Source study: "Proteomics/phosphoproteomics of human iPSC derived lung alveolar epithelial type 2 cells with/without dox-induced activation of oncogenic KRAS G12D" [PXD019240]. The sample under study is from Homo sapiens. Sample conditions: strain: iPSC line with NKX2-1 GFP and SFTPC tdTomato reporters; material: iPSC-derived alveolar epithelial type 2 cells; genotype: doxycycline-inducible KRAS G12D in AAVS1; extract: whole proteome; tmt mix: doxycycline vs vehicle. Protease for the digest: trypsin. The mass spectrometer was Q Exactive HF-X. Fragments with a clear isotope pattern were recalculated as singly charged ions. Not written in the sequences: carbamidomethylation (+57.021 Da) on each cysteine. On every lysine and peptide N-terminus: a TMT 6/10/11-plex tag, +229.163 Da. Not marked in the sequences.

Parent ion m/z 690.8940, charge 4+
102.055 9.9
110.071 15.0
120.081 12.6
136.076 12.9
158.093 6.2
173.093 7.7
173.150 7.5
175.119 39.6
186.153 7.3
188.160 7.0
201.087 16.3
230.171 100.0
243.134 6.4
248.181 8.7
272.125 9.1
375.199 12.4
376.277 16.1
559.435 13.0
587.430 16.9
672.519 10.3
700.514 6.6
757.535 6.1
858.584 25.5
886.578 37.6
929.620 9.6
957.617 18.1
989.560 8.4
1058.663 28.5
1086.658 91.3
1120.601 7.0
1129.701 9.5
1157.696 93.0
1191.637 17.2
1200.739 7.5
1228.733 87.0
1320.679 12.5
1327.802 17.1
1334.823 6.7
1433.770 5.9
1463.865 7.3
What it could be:
1. KIGEAEAAVIEAMGKAEAER (very strong, 99%)
Modified residues: only the fixed ones
Calculated monoisotopic mass: 2759.5460 Da
Mass error: +0.3 ppm
Matched intensity: 88%
Bonds covered: 15 of 19
Protein: Flotillin-2 (FLOT2, Q14254)
Location: 321-340
Taxon: Homo sapiens
Stretches of unproven order: G14-E17, A18-E19
Annotated peaks: 102.055 -> Imm-E | 158.093 -> y1-NH3 | 173.093 -> internal-EA-CO | 175.119 -> y1 | 201.087 -> internal-EA | 230.171 -> cleaved tag | 243.134 -> internal-IE | 272.125 -> internal-AEA | 375.199 -> y3 | 559.435 -> a1 | 587.430 -> b1 | 672.519 -> a2 | 700.514 -> b2 | 757.535 -> b3 | 858.584 -> a4 | 886.578 -> b4 | 929.620 -> a5 | 957.617 -> b5 | 989.560 -> y7 | 1058.663 -> a6 | 1086.658 -> b6 | 1120.601 -> y8 | 1129.701 -> a7 | 1157.696 -> b7 | 1191.637 -> y9 | 1200.739 -> a8 | 1228.733 -> b8 | 1320.679 -> y10 | 1327.802 -> b9 | 1433.770 -> y11